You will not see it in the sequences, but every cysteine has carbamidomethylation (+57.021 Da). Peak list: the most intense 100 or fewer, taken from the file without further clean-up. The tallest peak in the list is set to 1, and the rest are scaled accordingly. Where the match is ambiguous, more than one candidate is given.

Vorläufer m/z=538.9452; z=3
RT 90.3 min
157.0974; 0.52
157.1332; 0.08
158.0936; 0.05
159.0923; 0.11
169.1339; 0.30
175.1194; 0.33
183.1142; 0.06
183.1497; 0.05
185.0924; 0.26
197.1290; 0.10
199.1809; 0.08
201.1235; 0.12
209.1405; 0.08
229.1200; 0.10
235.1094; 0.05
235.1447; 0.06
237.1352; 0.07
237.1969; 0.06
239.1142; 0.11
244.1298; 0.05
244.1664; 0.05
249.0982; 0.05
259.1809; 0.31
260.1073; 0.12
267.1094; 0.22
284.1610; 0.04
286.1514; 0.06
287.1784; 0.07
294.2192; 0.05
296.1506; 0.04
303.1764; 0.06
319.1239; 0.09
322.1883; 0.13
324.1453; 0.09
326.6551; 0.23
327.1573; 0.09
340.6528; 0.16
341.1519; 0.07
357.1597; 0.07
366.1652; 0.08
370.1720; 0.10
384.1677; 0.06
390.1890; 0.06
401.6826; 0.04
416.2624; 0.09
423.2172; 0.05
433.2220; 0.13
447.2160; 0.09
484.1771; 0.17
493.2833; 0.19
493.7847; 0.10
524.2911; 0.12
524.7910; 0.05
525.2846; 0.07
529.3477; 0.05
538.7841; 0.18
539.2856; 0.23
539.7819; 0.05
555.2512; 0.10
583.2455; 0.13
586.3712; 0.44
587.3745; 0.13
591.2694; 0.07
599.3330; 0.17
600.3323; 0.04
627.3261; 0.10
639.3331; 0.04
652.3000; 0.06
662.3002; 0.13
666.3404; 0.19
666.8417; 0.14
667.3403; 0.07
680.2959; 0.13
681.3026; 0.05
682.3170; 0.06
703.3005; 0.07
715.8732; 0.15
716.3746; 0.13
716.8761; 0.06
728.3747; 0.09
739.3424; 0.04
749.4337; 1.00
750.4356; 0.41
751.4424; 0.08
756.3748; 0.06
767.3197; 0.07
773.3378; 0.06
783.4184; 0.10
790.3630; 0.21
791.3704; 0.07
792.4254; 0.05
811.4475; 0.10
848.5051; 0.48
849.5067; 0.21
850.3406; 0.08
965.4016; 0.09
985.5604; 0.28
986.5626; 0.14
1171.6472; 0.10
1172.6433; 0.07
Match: SPVCWHVYGLLQR - 0.99
Error: +0.1 ppm; Matched intensity: 59%; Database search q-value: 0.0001; Measured neutral mass: 1613.814 Da
What each peak is: 749.43 is y(6) | 157.10 is a(2) | 848.51 is y(7) | 586.37 is y(5) | 750.44 is y(6) 13C | 175.12 is y(1) | 169.13 is internal-PV-CO | 985.56 is y(8) | 185.09 is b(2) | 849.51 is y(7) 13C | 493.28 is y(8)^2 | 666.34 is y(10)^2 | 484.18 is internal-CWH | 715.87 is y(11)^2 | 986.56 is y(8) 13C | 666.84 is y(10)^2 13C | 583.25 is internal-VCWH | 716.37 is y(11)^2 13C | 587.37 is y(5) 13C | 680.30 is internal-PVCWH | 260.11 is internal-VC | 159.09 is imm. W | 1171.65 is y(9) | 493.78 is y(8)^2 13C | 197.13 is internal-PV | 324.15 is internal-WH | 416.26 is y(3) | 751.44 is y(6) 13C2 | 209.14 is internal-HV-CO | 667.34 is y(10)^2 13C2 | 237.14 is internal-HV | 357.16 is internal-PVC | 767.32 is b(6) | 1172.64 is y(9) 13C | 384.17 is b(6)^2 | 286.15 is y(2)-NH3 | 716.88 is y(11)^2 13C2 | 303.18 is y(2) | 423.22 is internal-WHV | 529.35 is y(4) | 681.30 is internal-PVCWH 13C | 158.09 is y(1)-NH3 | 296.15 is internal-WH-CO | 284.16 is b(3)

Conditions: The sample was sourced from Bombyx mori. Sample details: material: whole animal; time: egg, freshly laid (white); stage: egg. The digesting enzyme was trypsin. MS/MS on Orbitrap Exploris 480, fragmentation by HCD.